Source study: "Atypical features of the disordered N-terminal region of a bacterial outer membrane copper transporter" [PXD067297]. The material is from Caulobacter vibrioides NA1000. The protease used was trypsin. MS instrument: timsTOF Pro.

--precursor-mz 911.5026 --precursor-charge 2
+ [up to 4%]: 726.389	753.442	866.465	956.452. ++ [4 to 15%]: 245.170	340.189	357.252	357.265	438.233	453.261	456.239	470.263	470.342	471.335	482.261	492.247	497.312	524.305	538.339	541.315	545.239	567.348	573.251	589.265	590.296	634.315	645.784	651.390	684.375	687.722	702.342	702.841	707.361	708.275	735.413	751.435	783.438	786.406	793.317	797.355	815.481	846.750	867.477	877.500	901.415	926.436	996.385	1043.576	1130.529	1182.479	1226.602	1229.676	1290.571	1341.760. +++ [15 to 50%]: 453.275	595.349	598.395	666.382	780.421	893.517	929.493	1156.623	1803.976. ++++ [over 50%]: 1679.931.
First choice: AAPLELANIDTDQIIPK
Match confidence: confident, 99%
Formula: C81H136N20O27
Calculated mass: 1820.9884 Da
Mass error: +1.2 ppm
Intensity explained: 58%
Cleavages seen: 10 of 16
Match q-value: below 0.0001
What each peak is: 1679.931 (y15), 1156.623 (y10), 893.517 (b9), 929.493 (y8), 666.382 (b7), 453.275 (internal PLEL), 595.349 (b6), 780.421 (b8), 598.395 (y5), 357.252 (y3), 482.261 (b5), 456.239 (y8-H2O 2+), 867.477 (y16-NH3 2+), 340.189 (internal PLE), 735.413 (y13 2+), 470.263 (internal DQII), 470.342 (y4), 783.438 (y14-NH3 2+), 726.389 (y13-H2O 2+)